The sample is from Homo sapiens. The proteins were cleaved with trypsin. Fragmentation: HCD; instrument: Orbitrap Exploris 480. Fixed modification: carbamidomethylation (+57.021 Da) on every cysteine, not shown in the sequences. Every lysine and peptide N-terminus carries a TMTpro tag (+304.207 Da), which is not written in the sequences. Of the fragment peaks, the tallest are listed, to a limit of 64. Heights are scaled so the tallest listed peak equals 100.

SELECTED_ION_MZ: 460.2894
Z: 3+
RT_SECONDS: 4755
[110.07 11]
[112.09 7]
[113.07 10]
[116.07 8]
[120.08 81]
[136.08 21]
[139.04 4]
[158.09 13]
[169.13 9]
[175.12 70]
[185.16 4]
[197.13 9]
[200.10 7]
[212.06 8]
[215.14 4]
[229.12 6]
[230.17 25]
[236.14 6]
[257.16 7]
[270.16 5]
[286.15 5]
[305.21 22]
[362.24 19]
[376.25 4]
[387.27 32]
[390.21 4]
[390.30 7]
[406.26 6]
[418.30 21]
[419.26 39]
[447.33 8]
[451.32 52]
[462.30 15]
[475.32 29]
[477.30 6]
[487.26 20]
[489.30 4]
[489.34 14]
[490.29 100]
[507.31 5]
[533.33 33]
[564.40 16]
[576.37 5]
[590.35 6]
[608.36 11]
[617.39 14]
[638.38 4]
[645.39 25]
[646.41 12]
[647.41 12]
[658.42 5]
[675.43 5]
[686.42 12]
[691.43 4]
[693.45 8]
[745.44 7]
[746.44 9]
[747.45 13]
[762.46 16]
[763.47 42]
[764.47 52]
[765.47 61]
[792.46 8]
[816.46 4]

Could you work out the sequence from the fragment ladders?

With a charge of 3+, the precursor at m/z 460.2894 amounts to 1377.846 Da as a neutral molecule.

y fragments, read from the C-terminus, starting with one water and one proton (19.018):
y1 451.32: +432.30 = K(+304.21)
y2 564.40: +113.08 = L/I
y3 693.45: +129.05 = E
Step from the last y ion to MH+: 685.40 = a gap (residues unknown)

b ions: N-terminus first, starting mass one proton (1.007):
b1 419.26: +418.25 = N with the terminal +304.21
b2 490.29: +71.03 = A
b4 686.42: +196.13 = a gap consistent with P + V
Gap between the last b ion and the whole peptide (MH+, less water): 674.42 = a gap (residues unknown)

Sequence with mass gaps: NA(196.13 Da)ELK. L stands for leucine or isoleucine, which have the same mass.

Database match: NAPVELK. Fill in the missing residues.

Gap 196.13 -> PV (196.121)
Whole peptide: calculated 1377.848 Da, measured 1377.846.

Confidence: 0.98
What each peak is:
- 490.29: b2
- 451.32: y1
- 419.26: b1
- 305.21: cleaved tag
- 564.40: y2
- 462.30: a2
- 686.42: b4
- 693.45: y3
- 658.42: a4
- 675.43: y3-H2O